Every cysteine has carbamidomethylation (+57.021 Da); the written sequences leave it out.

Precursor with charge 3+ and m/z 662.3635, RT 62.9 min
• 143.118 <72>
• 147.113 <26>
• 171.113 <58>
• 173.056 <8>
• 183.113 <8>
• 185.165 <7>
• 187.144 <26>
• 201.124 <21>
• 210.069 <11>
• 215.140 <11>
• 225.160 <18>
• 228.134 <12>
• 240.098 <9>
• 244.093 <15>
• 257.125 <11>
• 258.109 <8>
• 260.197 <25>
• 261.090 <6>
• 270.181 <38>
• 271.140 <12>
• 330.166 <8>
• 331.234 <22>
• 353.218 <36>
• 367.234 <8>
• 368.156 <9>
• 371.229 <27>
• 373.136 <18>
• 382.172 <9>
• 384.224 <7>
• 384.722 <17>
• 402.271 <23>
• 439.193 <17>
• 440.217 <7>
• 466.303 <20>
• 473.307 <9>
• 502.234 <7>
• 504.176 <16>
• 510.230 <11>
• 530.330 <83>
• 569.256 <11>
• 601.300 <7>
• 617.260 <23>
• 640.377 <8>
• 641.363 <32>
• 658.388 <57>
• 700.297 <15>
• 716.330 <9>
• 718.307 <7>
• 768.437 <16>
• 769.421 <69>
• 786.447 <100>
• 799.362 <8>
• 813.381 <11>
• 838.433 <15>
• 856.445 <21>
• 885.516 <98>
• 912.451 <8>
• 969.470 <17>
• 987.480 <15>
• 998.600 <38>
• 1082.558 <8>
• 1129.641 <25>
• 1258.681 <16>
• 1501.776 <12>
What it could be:
1. GLVTIDGAEMLVQQGAAALK - 0.99
Mods: none | Formula: C86H149N23O28S | Monoisotopic mass: 1984.0663 Da | Mass error: +1.2 ppm | Neutral mass: 1984.069 Da
Interpreted peaks: 143.118 a2+, 147.113 y1+, 171.113 b2+, 173.056 int. DG, 183.113 int. VT-H2O, 187.144 int. TI-CO, 201.124 int. VT, 215.140 int. TI, 228.134 int. VQ, 240.098 int. GAE-H2O, 244.093 int. DGA, 257.125 int. QQ, 258.109 int. GAE, 260.197 y2+, 261.090 int. EM, 270.181 b3+, 271.140 int. GAAA, 330.166 int. TID, 331.234 y3+, 353.218 b4-H2O+, 371.229 b4+, 373.136 int. DGAE, 402.271 y4+, 466.303 b5-H2O+, 473.307 y5+, 530.330 y6+, 641.363 y7-NH3+, 658.388 y7+, 769.421 y8-NH3+, 786.447 y8+, 838.433 b9-H2O+, 856.445 b9+, 885.516 y9+, 969.470 b10-H2O+, 987.480 b10+, 998.600 y10+, 1082.558 b11-H2O+, 1129.641 y11+, 1258.681 y12+, 1501.776 y15+

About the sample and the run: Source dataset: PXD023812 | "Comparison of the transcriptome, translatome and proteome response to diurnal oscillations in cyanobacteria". Source species: Synechocystis sp. PCC 6803 substr. GT-I. The study asks why oscillating transcription under day-night cycles does not translate into oscillating protein levels in cyanobacteria. Synechocystis sp. PCC 6803 was grown in a turbidostat photobioreactor under an artificial sinusoidal day-night light regime and sampled at five diurnal time points in duplicate. The runs are the shotgun proteomics layer of a transcriptome, translatome and proteome comparison. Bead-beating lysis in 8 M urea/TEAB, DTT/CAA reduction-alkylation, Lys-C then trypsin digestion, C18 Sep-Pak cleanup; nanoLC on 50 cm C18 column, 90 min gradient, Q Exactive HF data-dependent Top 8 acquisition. The sample: strain: PCC 6803 substrain GT-I; material: cells; medium: BG-11; setting: turbidostat photobioreactor, artificial day-night light regime, 7% CO2. Proteolytic enzyme: trypsin. Measured on Q Exactive HF (HCD).